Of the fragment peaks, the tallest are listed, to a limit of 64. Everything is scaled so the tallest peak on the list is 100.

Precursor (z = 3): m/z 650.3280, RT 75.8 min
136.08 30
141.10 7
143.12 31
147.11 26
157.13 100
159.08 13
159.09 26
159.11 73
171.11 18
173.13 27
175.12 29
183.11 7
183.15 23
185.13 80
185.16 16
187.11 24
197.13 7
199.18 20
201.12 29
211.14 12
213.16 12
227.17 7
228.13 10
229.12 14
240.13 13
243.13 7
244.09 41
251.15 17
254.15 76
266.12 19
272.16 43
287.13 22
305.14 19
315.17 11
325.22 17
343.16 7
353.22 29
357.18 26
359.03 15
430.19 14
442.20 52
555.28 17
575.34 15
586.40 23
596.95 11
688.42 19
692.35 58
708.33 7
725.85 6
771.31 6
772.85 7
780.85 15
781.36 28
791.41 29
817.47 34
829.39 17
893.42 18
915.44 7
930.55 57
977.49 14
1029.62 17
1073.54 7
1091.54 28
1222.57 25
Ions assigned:
157.13 a2
159.08 y2-H2O
159.09 imm W
159.11 int. SV-CO
185.13 b2
187.11 int. SV
201.12 int. DL-CO
228.13 int. VQ
229.12 int. DL
244.09 int. QD
251.15 int. HI
254.15 b3-H2O
266.12 int. HQ
272.16 b3
287.13 y3-H2O
305.14 y3
315.17 int. SVQ
343.16 int. VQD
353.22 b4-H2O
357.18 int. QDL
430.19 int. SVQD
442.20 y4
555.28 y5
692.35 y6
725.85 y12++
781.36 y13-NH3++
791.41 y7
977.49 y8
1091.54 y9
1222.57 y10
Candidate peptides:
  LASVQDLMNWVHIHQSA, probability 0.99
Mods: none | Monoisotopic mass: 1947.9625 Da | Matched intensity: 62% | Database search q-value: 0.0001 | Protein: 4Fe-4S ferredoxin, iron-sulfur binding protein (Moth_1884, Q2RHA5)
Another precursor seems to contribute: GLTVLELSELVK, charge 2, m/z 650.89; its peaks: y1 147.11, b2 171.11, y5 575.34, y6 688.42, y7 817.47, y8 930.55, y9 1029.62

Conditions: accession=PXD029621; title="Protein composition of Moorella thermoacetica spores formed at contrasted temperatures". Biological source: Moorella thermoacetica ATCC 39073. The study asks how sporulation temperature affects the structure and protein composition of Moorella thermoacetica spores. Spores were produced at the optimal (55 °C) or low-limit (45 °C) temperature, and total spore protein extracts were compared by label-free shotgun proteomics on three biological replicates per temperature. Conditions of this sample: strain: ATCC 39073; material: spores; treatment: sporulation at 55 °C; medium: meat liver agar; extract: total spore protein extract. Protein cleavage by trypsin. The instrument in this experiment was Exactive Plus; ions were fragmented by HCD.